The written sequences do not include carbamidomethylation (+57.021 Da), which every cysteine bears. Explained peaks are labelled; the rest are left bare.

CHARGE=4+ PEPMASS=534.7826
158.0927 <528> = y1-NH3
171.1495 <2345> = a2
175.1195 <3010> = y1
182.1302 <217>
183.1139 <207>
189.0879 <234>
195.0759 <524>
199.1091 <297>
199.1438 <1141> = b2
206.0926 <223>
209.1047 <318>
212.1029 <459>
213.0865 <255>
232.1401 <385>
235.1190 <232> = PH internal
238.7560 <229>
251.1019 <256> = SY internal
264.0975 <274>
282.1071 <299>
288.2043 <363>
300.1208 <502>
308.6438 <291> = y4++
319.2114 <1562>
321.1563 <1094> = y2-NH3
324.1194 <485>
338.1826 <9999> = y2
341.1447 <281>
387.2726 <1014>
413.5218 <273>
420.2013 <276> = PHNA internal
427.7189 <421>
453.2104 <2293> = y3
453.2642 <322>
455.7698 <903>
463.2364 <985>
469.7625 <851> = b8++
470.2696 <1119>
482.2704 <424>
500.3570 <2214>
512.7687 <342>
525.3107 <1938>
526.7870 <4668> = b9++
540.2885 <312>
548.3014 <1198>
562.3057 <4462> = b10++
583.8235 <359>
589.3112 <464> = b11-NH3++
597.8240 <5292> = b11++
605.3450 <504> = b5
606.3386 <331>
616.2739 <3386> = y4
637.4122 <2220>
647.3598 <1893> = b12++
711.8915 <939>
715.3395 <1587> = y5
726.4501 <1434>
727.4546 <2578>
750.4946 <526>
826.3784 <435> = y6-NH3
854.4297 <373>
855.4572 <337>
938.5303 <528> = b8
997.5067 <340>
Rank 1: VVSYRVPHNAAVQVYDYR (confident, 99%)
Modifications: none; Elemental formula: C97H146N28O27; Mass error: +4.7 ppm; Bonds covered: 12 of 17; Source protein: Major vault protein (Mvp, Q9EQK5); Protein positions: 457-474; Observed mass: 2135.101 Da; Stretches of unproven order: S3-R5, V6-H8

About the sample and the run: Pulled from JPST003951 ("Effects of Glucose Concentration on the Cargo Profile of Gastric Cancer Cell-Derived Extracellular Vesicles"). The material is from Mus musculus. The sample: strain: GAN-KP gastric cancer cells; material: extracellular vesicles from conditioned medium. The protease here was trypsin. What were the spectra measured on? Q Exactive.